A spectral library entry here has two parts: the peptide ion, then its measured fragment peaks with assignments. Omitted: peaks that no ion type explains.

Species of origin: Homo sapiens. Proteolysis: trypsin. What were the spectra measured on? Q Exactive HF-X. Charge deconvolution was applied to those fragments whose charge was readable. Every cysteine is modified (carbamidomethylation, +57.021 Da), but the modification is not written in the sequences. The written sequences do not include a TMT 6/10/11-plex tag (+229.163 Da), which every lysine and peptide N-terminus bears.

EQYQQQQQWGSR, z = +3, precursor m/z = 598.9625
• Mz = 101.071 | rel = 30 | assignment = Imm-Q
• Mz = 112.087 | rel = 4 | assignment = Imm-R-NH3
• Mz = 136.076 | rel = 66 | assignment = Imm-Y
• Mz = 158.093 | rel = 7 | assignment = y1-NH3
• Mz = 159.092 | rel = 11 | assignment = Imm-W
• Mz = 175.120 | rel = 20 | assignment = y1
• Mz = 230.171 | rel = 41 | assignment = tag ion
• Mz = 245.125 | rel = 3 | assignment = y2-NH3
• Mz = 257.125 | rel = 10 | assignment = int. QQ
• Mz = 262.152 | rel = 6 | assignment = y2
• Mz = 292.130 | rel = 4 | assignment = int. QY
• Mz = 302.146 | rel = 7 | assignment = y3-NH3
• Mz = 319.174 | rel = 27 | assignment = y3
• Mz = 331.219 | rel = 6 | assignment = a1
• Mz = 359.214 | rel = 28 | assignment = b1
• Mz = 459.278 | rel = 12 | assignment = a2
• Mz = 487.273 | rel = 100 | assignment = b2
• Mz = 488.228 | rel = 5 | assignment = y4-NH3
• Mz = 505.253 | rel = 25 | assignment = y4
• Mz = 615.301 | rel = 6 | assignment = y5-H2O
• Mz = 616.284 | rel = 8 | assignment = y5-NH3
• Mz = 622.342 | rel = 22 | assignment = a3
• Mz = 633.312 | rel = 23 | assignment = y5
• Mz = 650.337 | rel = 45 | assignment = b3
• Mz = 743.360 | rel = 3 | assignment = y6-H2O
• Mz = 744.344 | rel = 8 | assignment = y6-NH3
• Mz = 750.401 | rel = 8 | assignment = a4
• Mz = 761.371 | rel = 20 | assignment = y6
• Mz = 778.396 | rel = 26 | assignment = b4
• Mz = 872.406 | rel = 4 | assignment = y7-NH3
• Mz = 873.405 | rel = 4 | assignment = y7-NH3 isotope
• Mz = 889.430 | rel = 6 | assignment = y7
• Mz = 906.454 | rel = 3 | assignment = b5
• Mz = 1000.464 | rel = 6 | assignment = y8-NH3
• Mz = 1017.490 | rel = 8 | assignment = y8
Assignment confidence: confident

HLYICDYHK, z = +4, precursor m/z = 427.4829
• Mz = 110.072 | rel = 42 | assignment = Imm-H
• Mz = 133.043 | rel = 9 | assignment = Imm-C(cam)
• Mz = 136.076 | rel = 100 | assignment = Imm-Y
• Mz = 184.119 | rel = 8 | assignment = b1++
• Mz = 230.171 | rel = 73 | assignment = tag ion
• Mz = 240.661 | rel = 3 | assignment = b2++
• Mz = 248.071 | rel = 2 | assignment = int. CD-CO
• Mz = 249.160 | rel = 16 | assignment = int. LY-CO
• Mz = 273.135 | rel = 4 | assignment = int. YH-CO
• Mz = 276.065 | rel = 20 | assignment = int. CD
• Mz = 277.156 | rel = 4 | assignment = int. LY
• Mz = 301.130 | rel = 7 | assignment = int. YH
• Mz = 339.235 | rel = 22 | assignment = a1
• Mz = 359.250 | rel = 2 | assignment = y1-NH3
• Mz = 367.230 | rel = 85 | assignment = b1
• Mz = 376.277 | rel = 70 | assignment = y1
• Mz = 389.150 | rel = 7 | assignment = int. ICD
• Mz = 439.129 | rel = 3 | assignment = int. CDY
• Mz = 452.319 | rel = 5 | assignment = a2
• Mz = 467.226 | rel = 2 | assignment = y5-H2O++
• Mz = 476.233 | rel = 8 | assignment = y5++
• Mz = 480.315 | rel = 42 | assignment = b2
• Mz = 513.336 | rel = 76 | assignment = y2
• Mz = 615.383 | rel = 13 | assignment = a3
• Mz = 643.378 | rel = 25 | assignment = b3
• Mz = 676.400 | rel = 22 | assignment = y3
• Mz = 756.463 | rel = 3 | assignment = b4
• Mz = 791.427 | rel = 12 | assignment = y4
• Mz = 951.459 | rel = 2 | assignment = y5
• Mz = 1064.541 | rel = 7 | assignment = y6
• Mz = 1227.606 | rel = 2 | assignment = y7
Assignment confidence: confident

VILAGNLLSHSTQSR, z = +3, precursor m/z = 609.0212
• Mz = 101.071 | rel = 4 | assignment = Imm-Q
• Mz = 110.072 | rel = 100 | assignment = Imm-H
• Mz = 172.072 | rel = 3 | assignment = int. GN
• Mz = 173.129 | rel = 5 | assignment = int. LS-CO
• Mz = 175.119 | rel = 8 | assignment = y1
• Mz = 201.124 | rel = 7 | assignment = int. LS
• Mz = 207.088 | rel = 3 | assignment = int. SH-H2O
• Mz = 225.099 | rel = 9 | assignment = int. SH
• Mz = 230.171 | rel = 52 | assignment = tag ion
• Mz = 301.245 | rel = 4 | assignment = a1
• Mz = 329.240 | rel = 12 | assignment = b1
• Mz = 442.324 | rel = 17 | assignment = b2
• Mz = 491.259 | rel = 6 | assignment = y4
• Mz = 555.408 | rel = 19 | assignment = b3
• Mz = 578.291 | rel = 18 | assignment = y5
• Mz = 626.446 | rel = 12 | assignment = b4
• Mz = 683.467 | rel = 18 | assignment = b5
• Mz = 697.340 | rel = 3 | assignment = y6-H2O
• Mz = 715.350 | rel = 15 | assignment = y6
• Mz = 769.516 | rel = 8 | assignment = a6
• Mz = 784.371 | rel = 4 | assignment = y7-H2O
• Mz = 797.511 | rel = 33 | assignment = b6
• Mz = 802.382 | rel = 27 | assignment = y7
• Mz = 892.583 | rel = 4 | assignment = b7-H2O
• Mz = 910.595 | rel = 3 | assignment = b7
• Mz = 915.466 | rel = 4 | assignment = y8
Assignment confidence: confident

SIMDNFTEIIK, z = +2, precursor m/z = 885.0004
• Mz = 102.055 | rel = 7 | assignment = Imm-E
• Mz = 104.053 | rel = 3 | assignment = Imm-M
• Mz = 120.081 | rel = 24 | assignment = Imm-F
• Mz = 230.171 | rel = 100 | assignment = tag ion
• Mz = 289.208 | rel = 5 | assignment = a1
• Mz = 317.203 | rel = 21 | assignment = b1
• Mz = 376.277 | rel = 38 | assignment = y1
• Mz = 402.292 | rel = 7 | assignment = a2
• Mz = 430.288 | rel = 11 | assignment = b2
• Mz = 489.361 | rel = 11 | assignment = y2
• Mz = 561.329 | rel = 5 | assignment = b3
• Mz = 602.446 | rel = 6 | assignment = y3
• Mz = 676.356 | rel = 17 | assignment = b4
• Mz = 731.489 | rel = 3 | assignment = y4
• Mz = 790.400 | rel = 7 | assignment = b5
• Mz = 832.539 | rel = 4 | assignment = y5
• Mz = 909.473 | rel = 3 | assignment = a6
• Mz = 937.467 | rel = 4 | assignment = b6
• Mz = 1093.646 | rel = 3 | assignment = y7
• Mz = 1167.559 | rel = 9 | assignment = b8
• Mz = 1280.639 | rel = 4 | assignment = b9
• Mz = 1768.998 | rel = 19 | assignment = prec
Assignment confidence: confident

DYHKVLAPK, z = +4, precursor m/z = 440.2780
• Mz = 110.071 | rel = 42 | assignment = Imm-H
• Mz = 136.076 | rel = 5 | assignment = Imm-Y
• Mz = 230.171 | rel = 100 | assignment = tag ion
• Mz = 237.169 | rel = 13 | assignment = y2++
• Mz = 323.164 | rel = 14 | assignment = b3++
• Mz = 334.864 | rel = 14 | assignment = b4+++
• Mz = 345.198 | rel = 10 | assignment = b1
• Mz = 376.276 | rel = 31 | assignment = y1
• Mz = 473.329 | rel = 26 | assignment = y2
• Mz = 501.794 | rel = 9 | assignment = b4++
• Mz = 508.262 | rel = 13 | assignment = b2
• Mz = 544.366 | rel = 5 | assignment = y3
• Mz = 551.328 | rel = 5 | assignment = b5++
Assignment confidence: confident